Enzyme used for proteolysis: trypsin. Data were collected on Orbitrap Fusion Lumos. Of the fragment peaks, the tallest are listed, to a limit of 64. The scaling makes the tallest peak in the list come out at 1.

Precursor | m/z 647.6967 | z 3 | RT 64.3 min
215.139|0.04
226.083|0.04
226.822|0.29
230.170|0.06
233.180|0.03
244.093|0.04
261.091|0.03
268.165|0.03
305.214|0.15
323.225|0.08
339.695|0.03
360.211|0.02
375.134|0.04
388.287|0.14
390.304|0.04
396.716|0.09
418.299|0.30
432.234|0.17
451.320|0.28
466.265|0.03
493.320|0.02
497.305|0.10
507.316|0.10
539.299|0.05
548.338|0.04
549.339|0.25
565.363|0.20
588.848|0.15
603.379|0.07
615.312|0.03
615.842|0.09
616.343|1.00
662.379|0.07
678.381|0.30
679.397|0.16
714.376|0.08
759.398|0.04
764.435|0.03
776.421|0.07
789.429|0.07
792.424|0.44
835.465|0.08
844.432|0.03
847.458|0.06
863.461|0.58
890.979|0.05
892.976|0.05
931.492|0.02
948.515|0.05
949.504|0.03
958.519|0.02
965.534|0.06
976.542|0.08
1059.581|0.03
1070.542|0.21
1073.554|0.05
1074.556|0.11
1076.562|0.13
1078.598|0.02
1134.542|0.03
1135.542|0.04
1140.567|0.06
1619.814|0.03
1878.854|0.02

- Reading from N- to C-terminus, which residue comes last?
  Lysine, symbol K.

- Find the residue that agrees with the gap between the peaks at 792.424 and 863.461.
  Gap: 71.037 | Match: alanine (A) | Residue mass: 71.037

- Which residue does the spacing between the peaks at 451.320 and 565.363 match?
  The residue mass of asparagine (N) is 114.043, which matches the gap of 114.043.

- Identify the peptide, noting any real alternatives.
  [+304.2071]-IMENALTANNNK[+304.2071] - very high

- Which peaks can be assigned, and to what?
  y1 = 451.32 | y2 = 565.36 | y6 = 965.53 | b1 = 418.30 | b2 = 549.34 | b3 = 678.38 | b4 = 792.42 | b5 = 863.46 | b6 = 976.54 | y2-NH3 = 548.34 | y3-NH3 = 662.38 | y4-NH3 = 776.42 | y5-NH3 = 847.46 | y6-NH3 = 948.52 | b7-H2O = 1059.58 | a1 = 390.30 | a5 = 835.47 | int(LT) = 215.14 | int(EN-H2O) = 226.08 | int(EN) = 244.09 | int(ME) = 261.09 | int(MEN) = 375.13 | tag ion = 305.21

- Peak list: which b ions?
  b1, b2, b3, b4, b5 and b6.